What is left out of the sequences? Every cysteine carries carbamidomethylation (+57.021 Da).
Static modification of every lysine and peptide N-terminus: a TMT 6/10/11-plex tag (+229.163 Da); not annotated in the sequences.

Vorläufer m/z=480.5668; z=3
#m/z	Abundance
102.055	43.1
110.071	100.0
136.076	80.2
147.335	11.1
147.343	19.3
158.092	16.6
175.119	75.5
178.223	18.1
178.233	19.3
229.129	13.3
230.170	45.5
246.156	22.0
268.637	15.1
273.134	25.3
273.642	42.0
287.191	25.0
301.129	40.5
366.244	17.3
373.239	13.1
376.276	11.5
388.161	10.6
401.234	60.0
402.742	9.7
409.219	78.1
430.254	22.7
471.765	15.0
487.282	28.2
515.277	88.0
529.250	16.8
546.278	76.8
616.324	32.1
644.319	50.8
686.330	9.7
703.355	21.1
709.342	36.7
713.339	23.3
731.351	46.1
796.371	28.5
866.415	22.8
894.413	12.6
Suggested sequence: GNNESYHYAR (confidence 0.99)
Theoretical neutral mass: 1438.6792 Da; Error: -0.5 ppm; Intensity explained: 87%; Bonds covered: 9 of 9; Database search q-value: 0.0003; Protein match: 1,4-alpha-glucan branching enzyme (Gbe1, A0A0G2JTB2); Precursor neutral mass: 1438.679 Da; Order not shown by the fragments: none
Labelled peaks: 110.071 (imm. H) | 515.277 (b3) | 136.076 (imm. Y) | 409.219 (y3) | 546.278 (y4) | 175.119 (y1) | 401.234 (b2) | 644.319 (b4) | 731.351 (b5) | 230.170 (cleaved tag) | 102.055 (imm. E) | 273.642 (y4(2+)) | 301.129 (int(YH)) | 709.342 (y5) | 616.324 (a4) | 796.371 (y6) | 487.282 (a3) | 273.134 (int(YH-28)) | 287.191 (b1) | 713.339 (b5-18) | 866.415 (a6) | 246.156 (y2) | 703.355 (a5) | 529.250 (y4-17) | 158.092 (y1-17) | 229.129 (y2-17) | 373.239 (a2) | 894.413 (b6) | 388.161 (int(SYH))

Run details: Origin (species): Rattus norvegicus. The peptides result from digestion with trypsin. MS instrument: Q Exactive | fragmentation: HCD.